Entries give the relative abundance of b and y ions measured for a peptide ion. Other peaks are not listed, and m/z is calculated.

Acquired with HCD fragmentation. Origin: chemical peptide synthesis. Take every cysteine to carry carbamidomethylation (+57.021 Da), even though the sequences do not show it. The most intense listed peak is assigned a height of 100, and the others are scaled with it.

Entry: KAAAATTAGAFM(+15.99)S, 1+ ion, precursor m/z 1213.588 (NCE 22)
#1 413.251;6 [b5]
#2 514.298;19 [b6]
#3 599.249;7 [y6]
#4 615.346;37 [b7]
#5 686.383;72 [b8]
#6 700.297;13 [y7]
#7 743.405;23 [b9]
#8 801.345;18 [y8]
#9 814.442;100 [b10]
#10 872.382;10 [y9]
#11 943.419;8 [y10]
#12 961.510;80 [b11]
#13 1014.456;8 [y11]
#14 1085.493;16 [y12]
#15 1108.546;73 [b12]

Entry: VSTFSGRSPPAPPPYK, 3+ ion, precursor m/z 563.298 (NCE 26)
#1 147.113;3 [y1]
#2 187.108;21 [b2]
#3 301.171;10 [y5^2+]
#4 407.229;4 [y3]
#5 433.742;7 [y8^2+]
#6 460.235;1 [b9^2+]
#7 504.282;9 [y4]
#8 544.280;3 [b11^2+]
#9 583.819;15 [y11^2+]
#10 601.334;43 [y5]
#11 627.336;51 [y12^2+]
#12 672.372;6 [y6]
#13 700.870;56 [y13^2+]
#14 751.394;100 [y14^2+]
#15 769.424;17 [y7]
#16 794.910;82 [y15^2+]
#17 822.410;7 [b8]
#18 866.477;3 [y8]
#19 1087.553;2 [b11]

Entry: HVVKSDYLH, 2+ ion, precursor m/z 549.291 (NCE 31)
#1 156.077;100 [y1]
#2 237.135;36 [b2]
#3 269.161;5 [y2]
#4 336.203;7 [b3]
#5 432.224;4 [y3]
#6 480.761;7 [y8^2+]
#7 634.283;5 [y5]
#8 762.378;5 [y6]
#9 861.446;30 [y7]
#10 942.504;38 [b8]
#11 960.515;14 [y8]

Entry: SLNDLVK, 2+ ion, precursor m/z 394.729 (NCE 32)
#1 147.113;37 [y1]
#2 201.123;30 [b2]
#3 246.181;46 [y2]
#4 315.166;21 [b3]
#5 351.213;2 [y6^2+]
#6 359.265;24 [y3]
#7 430.193;4 [b4]
#8 474.292;17 [y4]
#9 588.335;100 [y5]
#10 701.419;10 [y6]

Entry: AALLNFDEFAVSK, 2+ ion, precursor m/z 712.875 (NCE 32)
#1 143.081;23 [b2]
#2 147.113;6 [y1]
#3 234.145;36 [y2]
#4 256.166;100 [b3]
#5 333.213;18 [y3]
#6 369.250;7 [b4]
#7 404.250;20 [y4]
#8 471.732;1 [y8^2+]
#9 483.293;2 [b5]
#10 528.753;2 [y9^2+]
#11 551.319;15 [y5]
#12 630.361;2 [b6]
#13 680.361;15 [y6]
#14 795.388;37 [y7]
#15 942.457;43 [y8]
#16 1021.499;2 [b9]
#17 1056.500;86 [y9]
#18 1169.584;36 [y10]
#19 1282.668;4 [y11]

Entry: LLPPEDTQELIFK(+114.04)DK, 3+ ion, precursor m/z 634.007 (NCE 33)
#1 147.113;5 [y1]
#2 227.175;19 [b2]
#3 262.140;10 [y2]
#4 326.177;3 [y4^2+]
#5 382.719;2 [y5^2+]
#6 504.278;28 [y3]
#7 618.335;2 [y9^2+]
#8 651.346;82 [y4]
#9 764.430;45 [y5]
#10 788.896;17 [y12^2+]
#11 837.423;100 [y13^2+]
#12 877.514;13 [y6]
#13 1006.557;8 [y7]
#14 1023.499;17 [b9]
#15 1134.615;2 [y8]
#16 1235.663;3 [y9]
#17 1350.690;3 [y10]
#18 1479.733;2 [y11]
#19 1576.785;2 [y12]

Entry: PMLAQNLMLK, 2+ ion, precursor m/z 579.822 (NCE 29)
#1 147.113;14 [y1]
#2 229.101;74 [b2]
#3 260.197;12 [y2]
#4 342.185;22 [b3]
#5 391.237;11 [y3]
#6 413.222;6 [b4]
#7 465.776;1 [y8^2+]
#8 504.321;5 [y4]
#9 531.296;2 [y9^2+]
#10 541.280;1 [b5]
#11 618.364;10 [y5]
#12 655.323;6 [b6]
#13 746.423;19 [y6]
#14 768.407;12 [b7]
#15 817.460;61 [y7]
#16 899.448;4 [b8]
#17 930.544;100 [y8]
#18 1012.532;3 [b9]
#19 1061.585;43 [y9]

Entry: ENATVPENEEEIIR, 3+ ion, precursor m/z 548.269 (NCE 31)
#1 175.119;51 [y1]
#2 244.093;17 [b2]
#3 288.203;44 [y2]
#4 315.130;4 [b3]
#5 401.287;57 [y3]
#6 515.246;8 [b5]
#7 516.254;4 [y8^2+]
#8 530.330;100 [y4]
#9 564.780;66 [y9^2+]
#10 659.372;93 [y5]
#11 788.415;34 [y6]
#12 902.458;59 [y7]
#13 1031.500;21 [y8]
#14 1128.553;5 [y9]